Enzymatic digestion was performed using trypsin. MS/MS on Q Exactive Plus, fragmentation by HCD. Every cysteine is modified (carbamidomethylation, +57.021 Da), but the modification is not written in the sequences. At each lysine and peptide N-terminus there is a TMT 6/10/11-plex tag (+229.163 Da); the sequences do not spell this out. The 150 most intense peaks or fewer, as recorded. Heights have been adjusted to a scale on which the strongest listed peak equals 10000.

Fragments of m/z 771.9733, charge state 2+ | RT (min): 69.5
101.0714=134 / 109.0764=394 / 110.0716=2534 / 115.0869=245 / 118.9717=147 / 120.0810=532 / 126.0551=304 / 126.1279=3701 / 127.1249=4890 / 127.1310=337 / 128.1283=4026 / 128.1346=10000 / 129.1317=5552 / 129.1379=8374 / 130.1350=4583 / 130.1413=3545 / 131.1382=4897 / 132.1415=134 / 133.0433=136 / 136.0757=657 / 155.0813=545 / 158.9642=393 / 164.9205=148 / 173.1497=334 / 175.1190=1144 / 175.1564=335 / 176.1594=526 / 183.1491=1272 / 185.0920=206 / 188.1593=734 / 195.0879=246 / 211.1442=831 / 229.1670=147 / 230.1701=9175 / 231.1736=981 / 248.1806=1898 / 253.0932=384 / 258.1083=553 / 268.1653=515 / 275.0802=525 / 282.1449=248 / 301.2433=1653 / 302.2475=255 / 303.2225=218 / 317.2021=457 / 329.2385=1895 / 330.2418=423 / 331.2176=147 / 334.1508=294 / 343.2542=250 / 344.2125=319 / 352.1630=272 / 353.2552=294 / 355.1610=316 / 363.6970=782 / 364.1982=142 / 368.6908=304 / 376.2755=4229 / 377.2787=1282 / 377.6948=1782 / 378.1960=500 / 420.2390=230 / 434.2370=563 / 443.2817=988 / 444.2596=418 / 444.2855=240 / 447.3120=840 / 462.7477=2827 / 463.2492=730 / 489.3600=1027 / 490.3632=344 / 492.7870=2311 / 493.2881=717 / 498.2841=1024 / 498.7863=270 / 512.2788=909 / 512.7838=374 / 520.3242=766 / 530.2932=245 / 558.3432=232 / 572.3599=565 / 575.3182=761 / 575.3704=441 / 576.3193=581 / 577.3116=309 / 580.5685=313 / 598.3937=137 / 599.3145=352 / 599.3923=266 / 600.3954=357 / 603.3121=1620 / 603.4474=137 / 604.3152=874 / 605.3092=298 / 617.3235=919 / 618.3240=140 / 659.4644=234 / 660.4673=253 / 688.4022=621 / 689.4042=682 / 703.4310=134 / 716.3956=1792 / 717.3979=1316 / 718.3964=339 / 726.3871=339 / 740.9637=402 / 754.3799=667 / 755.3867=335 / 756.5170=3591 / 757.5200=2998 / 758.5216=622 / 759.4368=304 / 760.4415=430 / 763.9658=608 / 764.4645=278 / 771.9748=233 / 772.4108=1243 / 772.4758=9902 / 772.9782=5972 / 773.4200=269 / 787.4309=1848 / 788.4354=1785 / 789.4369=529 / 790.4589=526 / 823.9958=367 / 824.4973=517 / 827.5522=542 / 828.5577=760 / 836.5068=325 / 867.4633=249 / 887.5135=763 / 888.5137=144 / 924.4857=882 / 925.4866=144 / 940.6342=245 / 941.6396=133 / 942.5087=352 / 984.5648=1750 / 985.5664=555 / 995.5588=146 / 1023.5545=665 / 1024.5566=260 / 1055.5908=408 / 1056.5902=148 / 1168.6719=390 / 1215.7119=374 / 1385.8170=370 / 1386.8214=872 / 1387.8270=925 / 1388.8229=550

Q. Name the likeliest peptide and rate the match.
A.
- VNCLAPGLIK, 99%

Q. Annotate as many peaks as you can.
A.
- reporter, 126.1279
- reporter, 127.1249
- reporter, 127.1310
- reporter, 128.1283
- reporter, 128.1346
- reporter, 129.1317
- reporter, 129.1379
- reporter, 130.1350
- reporter, 130.1413
- reporter, 131.1382
- reporter iso1, 132.1415
- Imm-C(cam), 133.0433
- whole tag, 230.1701
- whole tag iso1, 231.1736
- int. PGL, 268.1653
- a1, 301.2433
- a1 iso1, 302.2475
- b1, 329.2385
- b1 iso1, 330.2418
- y1, 376.2755
- y1 iso1, 377.2787
- b2, 443.2817
- b2 iso1, 444.2855
- y2, 489.3600
- y2 iso1, 490.3632
- a3, 575.3182
- a3 iso1, 576.3193
- b3, 603.3121
- b3 iso1, 604.3152
- y4, 659.4644
- a4, 688.4022
- b4, 716.3956
- b4 iso1, 717.3979
- b4 iso2, 718.3964
- y5, 756.5170
- y5 iso1, 757.5200
- y5 iso2, 758.5216
- a5, 759.4368
- parent++, 771.9748
- b5, 787.4309
- b5 iso1, 788.4354
- b5 iso2, 789.4369
- y6, 827.5522
- b6-NH3, 867.4633
- b7-NH3, 924.4857
- b7-NH3 iso1, 925.4866
- y7, 940.6342
- y7 iso1, 941.6396